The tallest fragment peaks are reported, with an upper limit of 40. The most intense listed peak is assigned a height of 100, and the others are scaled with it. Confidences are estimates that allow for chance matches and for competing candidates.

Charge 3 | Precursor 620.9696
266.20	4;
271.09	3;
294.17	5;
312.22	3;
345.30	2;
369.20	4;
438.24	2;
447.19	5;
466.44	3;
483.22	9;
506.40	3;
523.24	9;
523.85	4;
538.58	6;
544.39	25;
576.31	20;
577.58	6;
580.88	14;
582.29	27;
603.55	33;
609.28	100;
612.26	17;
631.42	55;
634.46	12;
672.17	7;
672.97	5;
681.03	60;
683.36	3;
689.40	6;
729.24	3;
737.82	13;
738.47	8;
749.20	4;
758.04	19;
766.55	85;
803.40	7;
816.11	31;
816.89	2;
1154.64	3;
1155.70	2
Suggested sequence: ETVGNVTDNKNLENEGK [confident]
Modified residues: none
Formula: C75H125N23O32
Theoretical neutral mass: 1859.8861 Da
Precursor error: +0.5 ppm
Intensity explained: 63%
Neutral mass: 1859.887 Da
Stretches of unproven order: E1-T2, N14-K17
Fragment annotation: 447.19 y4; 576.31 y5; 689.40 y6; 345.30 y6++; 803.40 y7; 466.44 y8++; 523.24 y9++; 580.88 y10++; 631.42 y11++; 681.03 y12++; 737.82 y13++; 766.55 y14++; 816.11 y15++; 544.39 y15+++; 312.22 b3-H2O; 369.20 b4-H2O; 483.22 b5-H2O; 582.29 b6-H2O; 683.36 b7-H2O; 1154.64 b11-H2O; 634.46 b12-H2O++; 1155.70 b11-H2O M+1

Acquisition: Organism: Staphylococcus aureus subsp. aureus str. Newman. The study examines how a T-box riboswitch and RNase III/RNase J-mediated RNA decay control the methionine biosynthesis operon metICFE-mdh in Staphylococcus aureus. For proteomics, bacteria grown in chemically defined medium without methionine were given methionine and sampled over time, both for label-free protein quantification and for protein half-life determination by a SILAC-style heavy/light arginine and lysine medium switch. Conditions of this sample: strain: Newman; material: cells; medium: chemically defined medium without methionine; treatment: methionine addition after methionine deprivation; dose: 10 mM methionine. The protease used was trypsin. Fragments were measured at unit resolution, so match them within 0.5 m/z.